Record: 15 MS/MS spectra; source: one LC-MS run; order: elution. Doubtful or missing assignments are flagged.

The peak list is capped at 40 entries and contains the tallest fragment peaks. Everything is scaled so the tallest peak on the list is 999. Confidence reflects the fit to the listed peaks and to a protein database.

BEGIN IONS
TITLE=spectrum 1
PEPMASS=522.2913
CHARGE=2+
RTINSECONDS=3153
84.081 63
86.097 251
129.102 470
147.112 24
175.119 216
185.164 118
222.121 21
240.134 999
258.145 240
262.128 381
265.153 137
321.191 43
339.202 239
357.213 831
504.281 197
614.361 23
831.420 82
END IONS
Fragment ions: no assignments
Assignment: no reliable match

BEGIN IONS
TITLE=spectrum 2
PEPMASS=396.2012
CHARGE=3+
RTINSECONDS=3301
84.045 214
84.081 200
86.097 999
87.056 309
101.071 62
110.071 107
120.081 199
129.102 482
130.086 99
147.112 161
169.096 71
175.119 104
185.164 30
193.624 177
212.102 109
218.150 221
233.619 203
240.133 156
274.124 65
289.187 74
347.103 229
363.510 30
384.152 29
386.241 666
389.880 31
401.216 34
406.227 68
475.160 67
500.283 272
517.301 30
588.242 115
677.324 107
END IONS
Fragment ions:
  147.112 y1
  218.150 y2
  289.187 y3
  386.241 y4
  193.624 y4(2+)
  500.283 y5
  274.124 b2
  588.242 b6
  129.102 y1-H2O
  130.086 y1-NH3
  169.096 internal-PA
  212.102 internal-NP
  240.133 internal-PAA
  347.103 internal-C(+57.02)AD
  84.081 K-NH3 immonium
  86.097 L/I immonium
  87.056 N immonium
Assignment: IC(+57.02)ADAGVNPAAK (confidence 99%)
Modifications: carbamidomethylation on C2
Bond coverage: 7 of 11
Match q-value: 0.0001
Protein match: Small ribosomal subunit protein uS13 (rpsM, Q88QL3)
Organism: Pseudomonas putida

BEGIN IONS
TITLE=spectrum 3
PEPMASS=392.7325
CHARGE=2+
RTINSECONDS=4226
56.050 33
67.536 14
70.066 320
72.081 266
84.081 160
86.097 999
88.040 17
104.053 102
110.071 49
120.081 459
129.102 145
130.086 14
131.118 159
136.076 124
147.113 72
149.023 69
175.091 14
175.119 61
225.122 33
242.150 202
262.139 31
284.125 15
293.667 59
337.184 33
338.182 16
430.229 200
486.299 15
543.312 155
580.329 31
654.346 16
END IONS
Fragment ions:
  147.113 y1
  262.139 y2
  430.229 y4
  543.312 y5
  242.150 b2
  129.102 y1-H2O
  130.086 y1-NH3
  654.346 y6-NH3
  225.122 b2-NH3
  284.125 internal-PAD
  70.066 P immonium
  84.081 K-NH3 immonium
  86.097 L/I immonium
  88.040 D immonium
Assignment: LQLPADK (confidence 80%)

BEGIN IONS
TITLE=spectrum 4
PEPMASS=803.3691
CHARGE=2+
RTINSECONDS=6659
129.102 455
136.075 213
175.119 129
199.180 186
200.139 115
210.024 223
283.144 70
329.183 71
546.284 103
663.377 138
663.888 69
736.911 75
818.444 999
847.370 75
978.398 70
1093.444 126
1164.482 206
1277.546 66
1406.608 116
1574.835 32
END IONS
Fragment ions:
  175.119 y1
  546.284 y4
  847.370 y7
  978.398 y8
  1093.444 y9
  1164.482 y10
  1277.546 y11
  1406.608 y12
  200.139 b2
  329.183 b3
Assignment: AKELADMADDGWQR (confidence 99%)
Modifications: none
Bond coverage: 8 of 13
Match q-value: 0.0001
Protein match: Putative glucose-6-phosphate 1-epimerase (PP_5332, Q88C51)
Organism: Pseudomonas putida

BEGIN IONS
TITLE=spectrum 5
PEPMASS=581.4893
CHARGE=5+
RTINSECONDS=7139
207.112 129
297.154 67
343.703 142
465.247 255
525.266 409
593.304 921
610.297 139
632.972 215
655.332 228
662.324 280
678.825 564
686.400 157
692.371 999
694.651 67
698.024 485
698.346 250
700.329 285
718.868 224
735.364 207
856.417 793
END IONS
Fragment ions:
  610.297 y10(2+)
  678.825 y11(2+)
  735.364 y12(2+)
  856.417 y15(2+)
  632.972 y17(3+)
  700.329 y19(3+)
  465.247 b4
  593.304 b5
  297.154 b5(2+)
  692.371 b6
Assignment: HVEVQVLSDGQGNAIHLGDRDC(+57.02)SLQR (confidence 90%)
Modifications: carbamidomethylation on C22
Bond coverage: 9 of 25
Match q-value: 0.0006
Protein match: Biotin carboxylase (accC, Q88QD6)
Organism: Pseudomonas putida

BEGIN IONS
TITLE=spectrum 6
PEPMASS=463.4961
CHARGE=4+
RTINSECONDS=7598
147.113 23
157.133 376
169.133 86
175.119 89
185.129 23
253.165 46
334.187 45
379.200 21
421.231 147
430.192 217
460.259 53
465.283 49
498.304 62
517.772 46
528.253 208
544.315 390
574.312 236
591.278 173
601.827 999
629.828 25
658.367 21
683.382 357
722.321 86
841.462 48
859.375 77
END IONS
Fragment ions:
  147.113 y1
  379.200 y3
  591.278 y5
  722.321 y6
  859.375 y7
  430.192 y7(2+)
  528.253 y9(2+)
  498.304 b4
  683.382 b6
  253.165 b2-NH3
  334.187 internal-PVH
Assignment: LRVEQGLPVHMPDTMK (confidence 99%)
Modifications: none
Bond coverage: 8 of 15
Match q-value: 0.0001
Protein match: Protease HtpX (htpX, Q88LQ8)
Organism: Pseudomonas putida

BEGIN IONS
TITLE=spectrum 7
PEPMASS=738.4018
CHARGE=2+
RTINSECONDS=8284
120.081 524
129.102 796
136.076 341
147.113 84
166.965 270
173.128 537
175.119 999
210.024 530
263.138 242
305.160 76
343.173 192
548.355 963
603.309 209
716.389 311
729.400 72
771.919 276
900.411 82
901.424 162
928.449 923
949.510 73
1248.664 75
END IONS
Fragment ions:
  175.119 y1
  548.355 y4
  949.510 y8
  1248.664 y11
  343.173 b3
  928.449 b9
  305.160 y2-NH3
  729.400 p-H2O(2+)
  120.081 F immonium
Assignment: ARDLAGQTDLLFR (confidence 90%)
Modifications: none
Bond coverage: 5 of 12
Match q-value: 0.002
Protein match: 2,3,4,5-tetrahydropyridine-2,6-dicarboxylate N-succinyltransferase (dapD, Q88MP1)
Organism: Pseudomonas putida

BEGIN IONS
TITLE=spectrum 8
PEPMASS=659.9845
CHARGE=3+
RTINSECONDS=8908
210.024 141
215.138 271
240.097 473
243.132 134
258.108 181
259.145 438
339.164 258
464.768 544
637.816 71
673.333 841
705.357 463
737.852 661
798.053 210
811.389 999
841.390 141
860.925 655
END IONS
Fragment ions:
  464.768 y8(2+)
  637.816 y11(2+)
  673.333 y12(2+)
  737.852 y13(2+)
  811.389 y14(2+)
  860.925 y15(2+)
  258.108 b2
  240.097 b2-H2O
  339.164 b3-H2O
  215.138 internal-EL-CO
  243.132 internal-EL
Assignment: EQVFEAC(+57.02)ADGLRELQGR (confidence 90%)
Modifications: carbamidomethylation on C7
Bond coverage: 6 of 16
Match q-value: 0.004
Protein match: DUF2797 domain-containing protein (PP_2016, Q88LB9)
Organism: Pseudomonas putida

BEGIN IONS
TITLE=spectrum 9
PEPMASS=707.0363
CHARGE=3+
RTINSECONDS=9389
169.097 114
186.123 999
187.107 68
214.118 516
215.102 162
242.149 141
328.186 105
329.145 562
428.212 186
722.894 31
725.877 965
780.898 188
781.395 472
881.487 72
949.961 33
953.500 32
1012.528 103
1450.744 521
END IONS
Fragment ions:
  881.487 y7
  1012.528 y8
  1450.744 y13
  725.877 y13(2+)
  953.500 y17(2+)
  214.118 b2
  329.145 b3
  428.212 b4
  780.898 y14-H2O(2+)
  781.395 y14-NH3(2+)
  186.123 a2
  187.107 internal-VD-CO
  215.102 internal-VD
  242.149 internal-IQ
  328.186 internal-DVI
Assignment: NVDVIQPGNGIMHQINLEK (confidence 90%)
Modifications: none
Bond coverage: 6 of 18
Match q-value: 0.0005
Protein match: aconitate hydratase (acnA-II, Q88KF4)
Organism: Pseudomonas putida

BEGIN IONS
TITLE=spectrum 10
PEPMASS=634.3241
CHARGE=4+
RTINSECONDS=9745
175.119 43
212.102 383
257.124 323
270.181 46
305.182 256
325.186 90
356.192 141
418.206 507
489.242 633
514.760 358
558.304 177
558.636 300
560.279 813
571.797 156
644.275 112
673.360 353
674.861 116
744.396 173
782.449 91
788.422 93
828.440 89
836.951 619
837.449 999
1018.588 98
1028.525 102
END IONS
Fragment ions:
  305.182 y3
  782.449 y7
  1018.588 y9
  674.861 y12(2+)
  788.422 y14(2+)
  836.951 y15(2+)
  558.304 y15(3+)
  257.124 b3
  356.192 b4
  644.275 b6
  828.440 y15-NH3(2+)
  325.186 internal-PNI
  558.636 y15(3+) isotope
  837.449 y15(2+) isotope
Assignment: GAQVQC(+57.02)FAPNIAQMHVINHLTGK (confidence 90%)
Modifications: carbamidomethylation on C6
Bond coverage: 9 of 22
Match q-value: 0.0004
Protein match: Glyoxalase (elbB, Q88CG1)
Organism: Pseudomonas putida

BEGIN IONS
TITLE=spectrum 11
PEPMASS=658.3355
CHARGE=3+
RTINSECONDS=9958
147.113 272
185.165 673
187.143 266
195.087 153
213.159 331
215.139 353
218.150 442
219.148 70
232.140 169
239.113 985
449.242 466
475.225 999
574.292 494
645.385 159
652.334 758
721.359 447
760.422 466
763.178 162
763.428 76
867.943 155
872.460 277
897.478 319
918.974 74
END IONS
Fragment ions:
  147.113 y1
  218.150 y2
  645.385 y6
  760.422 y7
  897.478 y8
  449.242 y8(2+)
  867.943 y15(2+)
  239.113 b2
  652.334 p-H2O(3+)
  187.143 internal-TL-CO
  215.139 internal-TL
Assignment: HTLLMFDAFHDVAEKAK (confidence 90%)
Modifications: none
Bond coverage: 6 of 16
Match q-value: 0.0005
Protein match: Aconitate hydratase B (acnB, Q88KF1)
Organism: Pseudomonas putida

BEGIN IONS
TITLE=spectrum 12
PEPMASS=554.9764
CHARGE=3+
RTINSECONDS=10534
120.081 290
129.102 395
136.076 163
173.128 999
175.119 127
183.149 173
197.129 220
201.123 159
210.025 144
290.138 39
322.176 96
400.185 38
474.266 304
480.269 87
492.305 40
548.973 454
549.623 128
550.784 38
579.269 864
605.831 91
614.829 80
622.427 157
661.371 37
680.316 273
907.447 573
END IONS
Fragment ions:
  175.119 y1
  579.269 y4
  290.138 y4(2+)
  680.316 y5
  550.784 y9(2+)
  614.829 y10(2+)
  480.269 y12(3+)
  322.176 b3
  492.305 b9(2+)
  400.185 y6-H2O(2+)
  605.831 y10-H2O(2+)
  197.129 a2
  548.973 p-H2O(3+)
  622.427 internal-PLKLVA
  120.081 F immonium
Assignment: (-17.03)-QLPLKLVAHTPC(+57.02)FR (confidence 90%)
Modifications: cyclisation to pyroglutamate on the N-terminus and carbamidomethylation on C12
Bond coverage: 7 of 13
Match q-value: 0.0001
Protein match: Serine--tRNA ligase (serS, Q88FT2)
Organism: Pseudomonas putida

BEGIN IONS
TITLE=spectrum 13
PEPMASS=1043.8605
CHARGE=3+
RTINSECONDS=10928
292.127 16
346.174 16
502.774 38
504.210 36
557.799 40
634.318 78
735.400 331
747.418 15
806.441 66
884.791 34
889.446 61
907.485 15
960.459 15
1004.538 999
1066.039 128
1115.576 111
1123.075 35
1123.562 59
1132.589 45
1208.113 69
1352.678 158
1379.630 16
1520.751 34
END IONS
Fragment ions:
  735.400 y7
  806.441 y8
  907.485 y9
  1004.538 y10
  502.774 y10(2+)
  1132.589 y11
  1352.678 y13
  634.318 b6
  889.446 b16(2+)
  1115.576 y11-NH3
  557.799 y11-H2O(2+)
  346.174 b3-H2O
  292.127 internal-QY
  504.210 internal-PQYD
Assignment: LSYAQAIAAKPQYDWAGYQPTAPSFTGVK (confidence 90%)
Modifications: none
Bond coverage: 7 of 28
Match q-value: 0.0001
Protein match: Methionine synthase (metH, Q88KB5)
Organism: Pseudomonas putida

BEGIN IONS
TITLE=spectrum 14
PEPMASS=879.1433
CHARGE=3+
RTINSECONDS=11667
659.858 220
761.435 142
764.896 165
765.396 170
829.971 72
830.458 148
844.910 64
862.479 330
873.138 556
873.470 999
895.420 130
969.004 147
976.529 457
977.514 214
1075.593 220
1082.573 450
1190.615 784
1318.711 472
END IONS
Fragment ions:
  761.435 y7
  976.529 y9
  1075.593 y10
  1190.615 y11
  1318.711 y12
  659.858 y12(2+)
  829.971 y16(2+)
  969.004 y18(2+)
  1082.573 y20(2+)
  862.479 b7
  830.458 b15(2+)
  873.138 p-H2O(3+)
  873.470 p-NH3(3+)
Assignment: ETLKNLYDGVAIKDVNTALVMTAR (confidence 45%) / ETLKNLYDGVALKDVNTALVMTAR (confidence 45%)

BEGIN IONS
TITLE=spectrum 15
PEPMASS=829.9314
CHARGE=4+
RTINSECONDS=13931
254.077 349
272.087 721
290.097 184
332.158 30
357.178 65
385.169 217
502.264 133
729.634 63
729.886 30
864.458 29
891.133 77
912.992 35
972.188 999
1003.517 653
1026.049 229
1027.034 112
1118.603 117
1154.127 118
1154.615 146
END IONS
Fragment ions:
  864.458 y16(2+)
  912.992 y17(2+)
  1026.049 y19(2+)
  1118.603 y21(2+)
  1154.127 y22(2+)
  972.188 y27(3+)
  290.097 b3
  272.087 b3-H2O
  385.169 b4-H2O
  357.178 internal-DIQ
Assignment: DSSIPFSYLAGKPEPVGYSHDIQLAVVDALK (confidence 60%)

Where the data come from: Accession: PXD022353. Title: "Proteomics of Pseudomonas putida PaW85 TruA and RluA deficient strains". The specimen is from Pseudomonas putida KT2440. Experimental condition: strain: PaW85 (KT2440 isogenic); material: whole cells; genotype: truA deletion; medium: M9 glucose + casamino acids; time: mid-log phase. Proteins were cut into peptides with trypsin. MS instrument: LTQ Orbitrap XL.